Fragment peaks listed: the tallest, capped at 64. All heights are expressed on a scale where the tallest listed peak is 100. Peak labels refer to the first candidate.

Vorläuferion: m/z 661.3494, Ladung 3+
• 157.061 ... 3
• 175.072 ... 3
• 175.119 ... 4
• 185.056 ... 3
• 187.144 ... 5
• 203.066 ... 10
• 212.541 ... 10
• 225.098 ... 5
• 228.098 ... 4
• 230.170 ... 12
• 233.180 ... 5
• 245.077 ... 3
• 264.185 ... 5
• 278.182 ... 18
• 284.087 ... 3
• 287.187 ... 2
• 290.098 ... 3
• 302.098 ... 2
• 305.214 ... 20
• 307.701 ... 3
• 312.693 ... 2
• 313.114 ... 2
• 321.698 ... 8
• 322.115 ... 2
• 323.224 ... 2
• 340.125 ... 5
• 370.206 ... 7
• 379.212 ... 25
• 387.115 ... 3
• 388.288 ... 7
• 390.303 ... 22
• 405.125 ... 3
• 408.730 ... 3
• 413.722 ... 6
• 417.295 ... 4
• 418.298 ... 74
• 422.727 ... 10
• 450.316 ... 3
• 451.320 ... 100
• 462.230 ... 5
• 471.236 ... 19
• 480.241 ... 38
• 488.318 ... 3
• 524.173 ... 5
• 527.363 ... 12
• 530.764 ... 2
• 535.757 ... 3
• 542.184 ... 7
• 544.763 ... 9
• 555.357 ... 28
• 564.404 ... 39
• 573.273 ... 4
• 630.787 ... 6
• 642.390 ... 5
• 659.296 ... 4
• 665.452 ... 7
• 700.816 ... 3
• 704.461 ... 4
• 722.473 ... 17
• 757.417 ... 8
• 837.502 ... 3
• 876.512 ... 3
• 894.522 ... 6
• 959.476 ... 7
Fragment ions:
* 451.320 = y1
* 564.404 = y2
* 665.452 = y3
* 722.473 = y4
* 837.502 = y5
* 894.522 = y6
* 418.298 = b1
* 555.357 = b2
* 278.182 = b2++
* 642.390 = b3
* 321.698 = b3++
* 757.417 = b4
* 379.212 = b4++
* 422.727 = b5++
* 959.476 = b6
* 480.241 = b6++
* 544.763 = b7++
* 573.273 = b8++
* 630.787 = b9++
* 659.296 = b10++
* 704.461 = y4-H2O
* 876.512 = y6-H2O
* 312.693 = b3-H2O++
* 370.206 = b4-H2O++
* 413.722 = b5-H2O++
* 471.236 = b6-H2O++
* 535.757 = b7-H2O++
* 700.816 = b11-H2O++
* 390.303 = a1
* 527.363 = a2
* 175.072 = int(SD-CO)
* 185.056 = int(SD-H2O)
* 203.066 = int(SD)
* 225.098 = int(HS)
* 245.077 = int(DE)
* 284.087 = int(DEG-H2O)
* 290.098 = int(SDS)
* 302.098 = int(DEG)
* 322.115 = int(HSD-H2O)
* 340.125 = int(HSD)
* 405.125 = int(SDSD)
* 305.214 = intact tag
Top hit: (+304.21)-IHSDSDEGDGTIK(+304.21) [0.99]
Mods: a TMTpro tag on the N-terminus and a TMTpro tag on K13; Molecular formula: C71[13C]14H138N18[15N]4O31; Mass error: +0.7 ppm; Bonds covered: 12 of 12; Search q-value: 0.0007; Protein match: Cadherin-22 (Cdh22, Q63315); Location: 83-95; Precursor neutral mass: 1981.026 Da; Order not fixed by the main ion series: none

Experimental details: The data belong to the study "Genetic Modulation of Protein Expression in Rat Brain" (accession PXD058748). Organism(s): Rattus norvegicus. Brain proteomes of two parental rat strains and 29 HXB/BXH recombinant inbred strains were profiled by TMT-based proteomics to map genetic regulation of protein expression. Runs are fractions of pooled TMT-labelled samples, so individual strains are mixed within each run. Experimental condition: material: whole brain. Protease for the digest: trypsin. Instrument: Orbitrap Fusion, HCD.